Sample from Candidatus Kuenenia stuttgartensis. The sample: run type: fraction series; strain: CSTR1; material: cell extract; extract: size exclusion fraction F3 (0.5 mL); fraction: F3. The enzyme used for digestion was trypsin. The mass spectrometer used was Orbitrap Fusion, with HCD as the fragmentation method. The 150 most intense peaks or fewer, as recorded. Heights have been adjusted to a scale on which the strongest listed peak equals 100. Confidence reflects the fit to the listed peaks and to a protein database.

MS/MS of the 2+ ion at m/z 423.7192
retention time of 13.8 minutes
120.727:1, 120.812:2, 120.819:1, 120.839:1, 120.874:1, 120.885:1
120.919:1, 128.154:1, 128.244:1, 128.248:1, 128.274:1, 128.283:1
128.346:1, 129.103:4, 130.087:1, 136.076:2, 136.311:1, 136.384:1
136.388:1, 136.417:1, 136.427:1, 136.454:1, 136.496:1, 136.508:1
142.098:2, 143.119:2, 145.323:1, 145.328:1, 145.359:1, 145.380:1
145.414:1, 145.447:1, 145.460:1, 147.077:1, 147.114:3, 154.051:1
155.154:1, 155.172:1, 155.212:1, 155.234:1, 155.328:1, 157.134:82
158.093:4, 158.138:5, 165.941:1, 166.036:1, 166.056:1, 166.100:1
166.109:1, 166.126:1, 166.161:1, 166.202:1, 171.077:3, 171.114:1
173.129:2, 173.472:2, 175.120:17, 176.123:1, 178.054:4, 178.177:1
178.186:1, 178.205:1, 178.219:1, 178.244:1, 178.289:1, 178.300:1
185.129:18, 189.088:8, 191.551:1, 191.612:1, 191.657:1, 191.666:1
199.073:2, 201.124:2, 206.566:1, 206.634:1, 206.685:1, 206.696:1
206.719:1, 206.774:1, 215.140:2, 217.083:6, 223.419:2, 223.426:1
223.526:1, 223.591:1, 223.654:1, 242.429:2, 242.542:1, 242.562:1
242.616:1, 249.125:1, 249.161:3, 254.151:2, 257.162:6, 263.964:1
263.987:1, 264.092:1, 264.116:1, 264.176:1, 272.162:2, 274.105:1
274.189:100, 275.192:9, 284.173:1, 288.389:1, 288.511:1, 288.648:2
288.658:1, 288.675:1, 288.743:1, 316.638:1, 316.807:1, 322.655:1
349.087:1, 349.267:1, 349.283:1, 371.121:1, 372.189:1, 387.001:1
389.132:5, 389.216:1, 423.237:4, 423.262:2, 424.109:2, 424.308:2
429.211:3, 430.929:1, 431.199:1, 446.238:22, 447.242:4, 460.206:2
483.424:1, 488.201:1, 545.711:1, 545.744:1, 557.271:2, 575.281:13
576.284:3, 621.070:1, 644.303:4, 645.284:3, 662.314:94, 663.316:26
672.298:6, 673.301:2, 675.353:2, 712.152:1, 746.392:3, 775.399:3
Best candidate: ALSEGDVR
Probability: 99%
Chemical formula: C34H59N11O14
Theoretical neutral mass: 845.4243 Da
Precursor mass error: -0.5 ppm
Matched intensity: 72%
Bonds covered: 7 of 7
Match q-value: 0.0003
Measured neutral mass: 845.424 Da
Order not fixed by the main ion series: none
Marked peaks: 175.120 -> y1+; 274.189 -> y2+; 389.216 -> y3+; 446.238 -> y4+; 575.281 -> y5+; 662.314 -> y6+; 775.399 -> y7+; 185.129 -> b2+; 272.162 -> b3+; 158.093 -> y1-NH3+; 257.162 -> y2-NH3+; 372.189 -> y3-NH3+; 429.211 -> y4-NH3+; 557.271 -> y5-H2O+; 644.303 -> y6-H2O+; 645.284 -> y6-NH3+; 322.655 -> y6-H2O++; 254.151 -> b3-H2O+; 157.134 -> a2+; 173.129 -> LS-CO internal; 189.088 -> SE-CO internal; 199.073 -> SE-H2O internal; 201.124 -> LS internal; 217.083 -> SE internal; 274.105 -> SEG internal; 389.132 -> SEGD internal; 158.138 -> a2+ M+1; 176.123 -> y1+ M+1; 275.192 -> y2+ M+1; 447.242 -> y4+ M+1; 576.284 -> y5+ M+1; 663.316 -> y6+ M+1